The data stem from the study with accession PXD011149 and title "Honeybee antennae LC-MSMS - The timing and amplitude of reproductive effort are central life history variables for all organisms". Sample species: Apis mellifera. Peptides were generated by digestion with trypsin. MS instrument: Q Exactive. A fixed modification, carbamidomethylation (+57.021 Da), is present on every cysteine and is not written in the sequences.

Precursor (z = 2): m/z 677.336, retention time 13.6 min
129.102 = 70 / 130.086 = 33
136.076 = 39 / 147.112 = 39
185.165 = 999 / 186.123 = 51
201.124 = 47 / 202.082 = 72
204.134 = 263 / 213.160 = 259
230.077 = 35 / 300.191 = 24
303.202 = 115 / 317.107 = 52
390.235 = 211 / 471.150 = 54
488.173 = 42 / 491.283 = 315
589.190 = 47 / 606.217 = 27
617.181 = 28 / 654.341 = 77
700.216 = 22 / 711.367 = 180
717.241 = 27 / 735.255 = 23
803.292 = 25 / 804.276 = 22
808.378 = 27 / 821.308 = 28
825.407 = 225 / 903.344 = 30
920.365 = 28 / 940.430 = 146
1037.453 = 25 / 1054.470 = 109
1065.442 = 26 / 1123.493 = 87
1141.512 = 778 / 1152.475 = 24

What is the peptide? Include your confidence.
VISNDNGYTSVGK [99%]

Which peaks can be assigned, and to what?
y(1)-H2O	129.102
y(1)-NH3	130.086
immonium Y	136.076
y(1)	147.112
a(2)	185.165
y(2)-H2O	186.123
int. IS	201.124
int. SN	202.082
y(2)	204.134
b(2)	213.160
int. ND	230.077
b(3)	300.191
y(3)	303.202
int. SND	317.107
y(4)	390.235
y(5)	491.283
y(6)	654.341
y(7)	711.367
y(8)-NH3	808.378
y(8)	825.407
y(9)	940.430
y(10)-NH3	1037.453
y(10)	1054.470
y(11)-H2O	1123.493
y(11)	1141.512

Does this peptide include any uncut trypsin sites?
None were missed.

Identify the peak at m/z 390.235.
That's y(4) at m/z 390.235, in other words the last 4 residues (SVGK), charge 1+.